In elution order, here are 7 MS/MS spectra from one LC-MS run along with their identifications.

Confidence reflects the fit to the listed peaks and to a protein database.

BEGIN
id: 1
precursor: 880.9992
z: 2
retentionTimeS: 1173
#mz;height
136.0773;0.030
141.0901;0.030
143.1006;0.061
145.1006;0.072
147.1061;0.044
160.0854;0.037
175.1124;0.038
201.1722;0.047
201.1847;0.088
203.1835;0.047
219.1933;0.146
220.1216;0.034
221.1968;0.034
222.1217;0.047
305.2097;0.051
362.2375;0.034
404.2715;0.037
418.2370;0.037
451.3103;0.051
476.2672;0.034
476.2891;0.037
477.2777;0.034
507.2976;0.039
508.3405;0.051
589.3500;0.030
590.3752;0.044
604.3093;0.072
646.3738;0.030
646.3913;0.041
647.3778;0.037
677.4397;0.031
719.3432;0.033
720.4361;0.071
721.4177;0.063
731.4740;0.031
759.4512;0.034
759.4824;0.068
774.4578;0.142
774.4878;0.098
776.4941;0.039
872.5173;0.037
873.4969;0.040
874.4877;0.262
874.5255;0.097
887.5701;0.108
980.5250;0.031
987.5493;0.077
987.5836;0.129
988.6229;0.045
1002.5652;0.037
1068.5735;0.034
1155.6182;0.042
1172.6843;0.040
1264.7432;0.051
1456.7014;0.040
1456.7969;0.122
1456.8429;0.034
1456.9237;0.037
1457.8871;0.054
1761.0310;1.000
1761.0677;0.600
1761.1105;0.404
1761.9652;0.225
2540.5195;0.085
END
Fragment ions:
ion	m/z
y1 +K(itraq8)	451.3103
y4 +PPE	774.4578
y6 +DL	1002.5652
y8 +GI	1172.6843
b1 +(itraq8)-G	362.2375
b2 +N	476.2672
b3 +L	589.3500
b4 +G	646.3913
b5 +I	759.4512
b6 +D	874.4877
b7 +L	987.5836
p-NH3++	872.5173
p	1761.0310
intact tag	305.2097
Candidate: (itraq8)-GNLGIDLPPEK(itraq8)
Confidence: fairly confident, 90%
Close rivals: none close
Molecular formula: C65[13C]14H133N19[15N]2O23 | Backbone bonds with an ion: 8 of 10 | Observed mass: 1759.984 Da

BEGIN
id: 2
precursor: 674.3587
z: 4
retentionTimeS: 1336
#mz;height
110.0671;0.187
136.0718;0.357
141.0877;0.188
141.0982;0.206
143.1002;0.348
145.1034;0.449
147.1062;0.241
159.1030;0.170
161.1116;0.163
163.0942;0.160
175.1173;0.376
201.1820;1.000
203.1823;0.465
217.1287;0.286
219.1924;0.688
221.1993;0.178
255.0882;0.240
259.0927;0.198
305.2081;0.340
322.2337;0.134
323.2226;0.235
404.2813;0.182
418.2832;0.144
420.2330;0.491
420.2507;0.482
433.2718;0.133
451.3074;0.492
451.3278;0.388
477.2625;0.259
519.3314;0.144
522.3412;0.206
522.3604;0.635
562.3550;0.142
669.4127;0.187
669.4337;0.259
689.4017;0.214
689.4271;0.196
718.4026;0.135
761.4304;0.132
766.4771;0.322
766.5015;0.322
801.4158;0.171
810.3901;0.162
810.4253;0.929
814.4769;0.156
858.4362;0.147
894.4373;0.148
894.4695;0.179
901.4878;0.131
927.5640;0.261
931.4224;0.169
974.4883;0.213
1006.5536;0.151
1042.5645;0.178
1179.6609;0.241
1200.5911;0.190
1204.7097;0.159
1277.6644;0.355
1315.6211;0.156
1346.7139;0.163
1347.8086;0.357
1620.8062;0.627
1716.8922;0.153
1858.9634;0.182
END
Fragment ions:
ion	m/z
y2 +AK(itraq8)	522.3604
y3 +F	669.4337
y4 +P	766.4771
b1 +(itraq8)-D	420.2330
b2 +G	477.2625
b4 +LV	689.4017
b7 +TTD	1006.5536
b13++	858.4362
b12-NH3++	801.4158
a3	562.3550
Candidate: (itraq8)-DGLVTTDRNNLDPAAAPFAK(itraq8)
Confidence: fairly confident, 90%
Close rivals: none close
Molecular formula: C104[13C]14H192N32[15N]2O37 | Backbone bonds with an ion: 8 of 19 | Observed mass: 2693.406 Da

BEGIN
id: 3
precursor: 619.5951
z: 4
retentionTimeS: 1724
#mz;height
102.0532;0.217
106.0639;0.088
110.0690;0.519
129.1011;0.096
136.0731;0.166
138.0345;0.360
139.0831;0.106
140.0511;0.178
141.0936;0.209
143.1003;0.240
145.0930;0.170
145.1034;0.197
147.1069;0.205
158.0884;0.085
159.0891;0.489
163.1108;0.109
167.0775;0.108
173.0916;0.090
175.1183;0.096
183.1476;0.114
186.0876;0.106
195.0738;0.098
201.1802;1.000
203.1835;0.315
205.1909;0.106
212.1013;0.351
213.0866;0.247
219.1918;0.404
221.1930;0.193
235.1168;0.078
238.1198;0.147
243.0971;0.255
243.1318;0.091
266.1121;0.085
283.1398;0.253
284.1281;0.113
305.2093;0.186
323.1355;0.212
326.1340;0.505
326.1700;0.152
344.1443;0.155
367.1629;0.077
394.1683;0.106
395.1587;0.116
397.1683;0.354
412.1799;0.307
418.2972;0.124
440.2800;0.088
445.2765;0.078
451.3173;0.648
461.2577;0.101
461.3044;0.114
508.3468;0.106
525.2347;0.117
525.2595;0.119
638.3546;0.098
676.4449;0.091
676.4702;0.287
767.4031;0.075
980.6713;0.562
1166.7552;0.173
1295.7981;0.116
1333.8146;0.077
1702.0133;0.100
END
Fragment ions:
ion	m/z
y1 +K(itraq8)	451.3173
y3 +PK(itraq8)	980.6713
y4 +W	1166.7552
y5 +E	1295.7981
b2 +(ac)-AE	243.0971
b3 +T	344.1443
b3-H2O	326.1340
b4-H2O	397.1683
b5-H2O	525.2347
internal PNA	283.1398
internal PNAE	412.1799
internal PNAELL	638.3546
W immonium	159.0891
Candidate: (ac)-AETAQPNAELLEWPK(itraq8)K(itraq8)
Confidence: fairly confident, 90%
Close rivals: none close
Molecular formula: C98[13C]14H179N27[15N]2O33 | Backbone bonds with an ion: 6 of 15 | Observed mass: 2474.351 Da

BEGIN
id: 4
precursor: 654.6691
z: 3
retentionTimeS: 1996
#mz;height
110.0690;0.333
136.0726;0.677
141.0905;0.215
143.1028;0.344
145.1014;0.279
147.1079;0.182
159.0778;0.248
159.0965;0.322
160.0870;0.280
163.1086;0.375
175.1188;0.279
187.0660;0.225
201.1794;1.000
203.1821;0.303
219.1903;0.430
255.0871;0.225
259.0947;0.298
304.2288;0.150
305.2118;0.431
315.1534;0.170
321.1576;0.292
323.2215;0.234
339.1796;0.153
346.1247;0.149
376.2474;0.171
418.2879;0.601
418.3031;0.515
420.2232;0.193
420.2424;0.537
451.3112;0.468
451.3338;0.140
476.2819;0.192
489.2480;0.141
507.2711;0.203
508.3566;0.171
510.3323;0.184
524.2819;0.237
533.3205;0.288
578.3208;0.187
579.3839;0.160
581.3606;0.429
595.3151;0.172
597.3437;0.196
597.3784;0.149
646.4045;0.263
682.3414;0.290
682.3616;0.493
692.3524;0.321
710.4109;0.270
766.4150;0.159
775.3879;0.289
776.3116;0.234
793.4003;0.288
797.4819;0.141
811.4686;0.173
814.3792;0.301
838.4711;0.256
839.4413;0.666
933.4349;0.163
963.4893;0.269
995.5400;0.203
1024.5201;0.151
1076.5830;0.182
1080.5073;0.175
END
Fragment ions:
ion	m/z
y1 +R	175.1188
y4 +SVY	524.2819
y5 +A	595.3151
y6 +S	682.3616
y10	1024.5201
b1 +(itraq8)-L	418.3031
b2 +Y	581.3606
b3 +E	710.4109
b4 +E	839.4413
b6 +VG	995.5400
y2-NH3	321.1576
y3-NH3	420.2232
y13-H2O++	682.3414
intact tag	305.2118
Candidate: (itraq8)-LYEEVGEGVSASVYR
Confidence: confident, 99%
Close rivals: none close
Molecular formula: C80[13C]7H136N21[15N]O29 | Backbone bonds with an ion: 10 of 14 | Observed mass: 1960.985 Da

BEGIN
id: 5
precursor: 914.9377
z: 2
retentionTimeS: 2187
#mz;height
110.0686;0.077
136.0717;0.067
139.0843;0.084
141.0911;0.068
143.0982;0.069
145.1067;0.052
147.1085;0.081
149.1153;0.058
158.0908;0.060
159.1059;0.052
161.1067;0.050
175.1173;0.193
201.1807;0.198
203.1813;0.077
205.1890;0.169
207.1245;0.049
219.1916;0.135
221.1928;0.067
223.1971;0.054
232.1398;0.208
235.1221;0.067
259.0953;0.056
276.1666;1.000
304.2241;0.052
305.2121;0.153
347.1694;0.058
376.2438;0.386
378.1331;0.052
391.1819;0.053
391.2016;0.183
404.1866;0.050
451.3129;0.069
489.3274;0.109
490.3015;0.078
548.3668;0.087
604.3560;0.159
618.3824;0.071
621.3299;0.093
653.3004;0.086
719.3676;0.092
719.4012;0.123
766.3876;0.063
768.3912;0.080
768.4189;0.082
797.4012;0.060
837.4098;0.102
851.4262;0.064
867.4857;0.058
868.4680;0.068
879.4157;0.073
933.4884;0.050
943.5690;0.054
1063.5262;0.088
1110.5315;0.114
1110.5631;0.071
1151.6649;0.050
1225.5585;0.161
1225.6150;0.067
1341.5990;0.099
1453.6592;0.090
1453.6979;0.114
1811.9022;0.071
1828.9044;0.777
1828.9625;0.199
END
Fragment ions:
ion	m/z
y1 +R	175.1173
y2 +T	276.1666
y5 +FDD	653.3004
y6 +L	766.3876
y7 +A	837.4098
y9 +C(cam)I	1110.5315
y10 +D	1225.5585
y12 +LD	1453.6592
b1 +(itraq8)-A	376.2438
b2 +L	489.3274
b3 +D	604.3560
b4 +D	719.4012
b5 +C(cam)	879.4157
b7 +IA	1063.5262
y1-NH3	158.0908
a5	851.4262
p	1828.9044
intact tag	305.2121
Candidate: (itraq8)-ALDDC(cam)IALFDDTR
Confidence: confident, 99%
Close rivals: none close
Molecular formula: C71[13C]7H125N20[15N]O27S | Backbone bonds with an ion: 10 of 12 | From protein: Pectinesterase inhibitor domain-containing protein (Ahy_A06g027063, A0A445CMI9) | Observed mass: 1827.861 Da

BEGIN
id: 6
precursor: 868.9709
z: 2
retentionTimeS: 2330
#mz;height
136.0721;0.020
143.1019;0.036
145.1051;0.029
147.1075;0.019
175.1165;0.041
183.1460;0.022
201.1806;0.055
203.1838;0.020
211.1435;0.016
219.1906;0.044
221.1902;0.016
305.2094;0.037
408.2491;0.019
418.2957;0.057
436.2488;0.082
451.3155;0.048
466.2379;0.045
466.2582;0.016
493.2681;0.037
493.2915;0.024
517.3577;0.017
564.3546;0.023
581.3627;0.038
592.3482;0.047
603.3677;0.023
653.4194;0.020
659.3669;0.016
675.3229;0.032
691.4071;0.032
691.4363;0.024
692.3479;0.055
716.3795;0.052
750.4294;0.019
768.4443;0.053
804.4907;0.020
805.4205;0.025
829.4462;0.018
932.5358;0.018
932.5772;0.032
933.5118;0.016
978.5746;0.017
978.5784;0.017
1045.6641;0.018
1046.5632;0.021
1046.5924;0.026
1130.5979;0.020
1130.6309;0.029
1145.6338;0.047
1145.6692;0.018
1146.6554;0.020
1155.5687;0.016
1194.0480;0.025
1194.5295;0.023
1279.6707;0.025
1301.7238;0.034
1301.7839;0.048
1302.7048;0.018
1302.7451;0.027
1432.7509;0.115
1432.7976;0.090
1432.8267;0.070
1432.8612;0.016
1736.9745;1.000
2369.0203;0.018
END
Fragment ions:
ion	m/z
y1 +R	175.1165
y4 +GSF	466.2379
y6 +PE	692.3479
y7 +L	805.4205
y9 +LQ	1046.5632
y10 +V	1145.6338
y12 +GV	1301.7238
b1 +(itraq8)-M	436.2488
b2 +G	493.2681
b3 +V	592.3482
b4 +V	691.4071
b5 +L	804.4907
b6 +Q	932.5358
y6-NH3	675.3229
a1	408.2491
a3	564.3546
intact tag	305.2094
Candidate: (itraq8)-MGVVLQLPEGSFR
Confidence: confident, 99%
Close rivals: none close
Molecular formula: C71[13C]7H129N20[15N]O21S | Backbone bonds with an ion: 9 of 12 | From protein: Calcium-transporting ATPase (Ahy_A07g033127, A0A445C8K9) | Observed mass: 1735.927 Da

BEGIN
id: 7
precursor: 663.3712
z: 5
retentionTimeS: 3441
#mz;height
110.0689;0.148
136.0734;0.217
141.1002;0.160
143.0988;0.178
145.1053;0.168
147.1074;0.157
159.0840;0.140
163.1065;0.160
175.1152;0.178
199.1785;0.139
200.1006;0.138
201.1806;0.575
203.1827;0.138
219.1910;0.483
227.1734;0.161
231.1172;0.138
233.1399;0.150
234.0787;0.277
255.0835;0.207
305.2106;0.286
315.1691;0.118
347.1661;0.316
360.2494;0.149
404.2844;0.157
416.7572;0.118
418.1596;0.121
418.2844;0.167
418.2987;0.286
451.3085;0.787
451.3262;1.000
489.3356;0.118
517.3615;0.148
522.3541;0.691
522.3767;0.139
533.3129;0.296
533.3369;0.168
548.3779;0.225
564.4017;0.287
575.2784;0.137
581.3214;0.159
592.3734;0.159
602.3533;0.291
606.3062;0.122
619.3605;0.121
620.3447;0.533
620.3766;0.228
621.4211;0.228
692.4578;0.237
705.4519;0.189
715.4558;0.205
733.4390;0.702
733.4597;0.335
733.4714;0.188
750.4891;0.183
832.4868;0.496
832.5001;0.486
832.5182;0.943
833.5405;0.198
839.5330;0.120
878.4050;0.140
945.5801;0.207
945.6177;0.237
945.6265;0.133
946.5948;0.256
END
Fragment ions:
ion	m/z
y1 +K(itraq8)	451.3262
y2 +A	522.3541
y3 +V	621.4211
y4 +A	692.4578
y5 +F	839.5330
b1 +(itraq8)-L	418.2987
b3 +DS	620.3447
b4 +L	733.4390
b5 +V	832.5001
b6 +I	945.5801
b3-H2O	602.3533
intact tag	305.2106
Candidate: (itraq8)-LDSLVIIGGVTSNTDAAQLAETFAVAK(itraq8)
Confidence: fairly confident, 90%
Close rivals: none close
Molecular formula: C133[13C]14H246N36[15N]2O47 | Backbone bonds with an ion: 10 of 26 | From protein: Pyrophosphate--fructose 6-phosphate 1-phosphotransferase subunit alpha (PFP-ALPHA, A0A444XAW9) | Observed mass: 3311.820 Da

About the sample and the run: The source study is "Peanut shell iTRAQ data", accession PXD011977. organism=Arachis hypogaea. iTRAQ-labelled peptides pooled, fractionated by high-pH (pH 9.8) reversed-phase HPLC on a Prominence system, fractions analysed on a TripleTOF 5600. The sample: run type: fraction series; material: shell; extract: high-pH reversed-phase peptide fraction; itraq channels: mixed treatment conditions. Digestion protease: trypsin. Instrument = TripleTOF 5600.